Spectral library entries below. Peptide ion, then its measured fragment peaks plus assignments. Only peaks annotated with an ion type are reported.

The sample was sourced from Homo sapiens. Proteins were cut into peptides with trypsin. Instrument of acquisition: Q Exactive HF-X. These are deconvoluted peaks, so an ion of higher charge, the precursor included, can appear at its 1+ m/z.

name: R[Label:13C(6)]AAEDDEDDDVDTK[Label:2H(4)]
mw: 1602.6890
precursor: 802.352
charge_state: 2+
peakList:
- [234.175, 270, "y2-H2O"]
- [252.186, 2206, "y2"]
- [367.213, 717, "y3"]
- [434.247, 183, "b4"]
- [466.281, 473, "y4"]
- [549.274, 558, "b5"]
- [569.718, 115, "b10^2+"]
- [581.308, 305, "y5"]
- [664.299, 760, "b6"]
- [696.336, 259, "y6"]
- [908.370, 757, "b8"]
- [940.404, 184, "y8"]
- [1023.397, 957, "b9"]
- [1055.433, 241, "y9"]
- [1138.425, 3215, "b10"]
- [1237.494, 815, "b11"]
- [1352.521, 3857, "b12"]
- [1435.552, 214, "b13-H2O"]
- [1453.572, 388, "b13"]
- [1603.697, 10000, "precursor"]
Reliability: confident